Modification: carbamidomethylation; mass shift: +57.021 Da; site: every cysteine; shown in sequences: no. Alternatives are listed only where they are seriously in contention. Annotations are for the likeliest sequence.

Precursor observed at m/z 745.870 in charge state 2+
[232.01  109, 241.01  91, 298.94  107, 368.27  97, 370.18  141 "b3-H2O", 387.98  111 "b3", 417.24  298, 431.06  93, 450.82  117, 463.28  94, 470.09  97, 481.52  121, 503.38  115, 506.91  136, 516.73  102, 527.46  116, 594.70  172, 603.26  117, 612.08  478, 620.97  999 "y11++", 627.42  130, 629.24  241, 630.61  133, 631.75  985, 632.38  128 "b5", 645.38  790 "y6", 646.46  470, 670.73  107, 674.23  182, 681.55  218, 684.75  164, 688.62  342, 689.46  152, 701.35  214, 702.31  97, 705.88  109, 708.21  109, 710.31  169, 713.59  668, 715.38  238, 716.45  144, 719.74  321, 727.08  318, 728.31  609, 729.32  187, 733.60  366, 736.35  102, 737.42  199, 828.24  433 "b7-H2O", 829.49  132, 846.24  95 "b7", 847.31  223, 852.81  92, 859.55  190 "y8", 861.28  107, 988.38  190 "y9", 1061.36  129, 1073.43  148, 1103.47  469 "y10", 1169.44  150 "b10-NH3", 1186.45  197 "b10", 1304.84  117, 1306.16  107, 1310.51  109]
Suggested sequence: SYHDETLPKDSAK (secure)
Modified residues: none
Elemental formula: C64H99N17O24
Theoretical neutral mass: 1489.7049 Da
Matched intensity: 27%
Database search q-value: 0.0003
Precursor neutral mass: 1489.725 Da

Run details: Cleaved with trypsin. These are CID spectra acquired on Orbitrap Fusion. Fragments were measured at unit resolution, so match them within 0.5 m/z.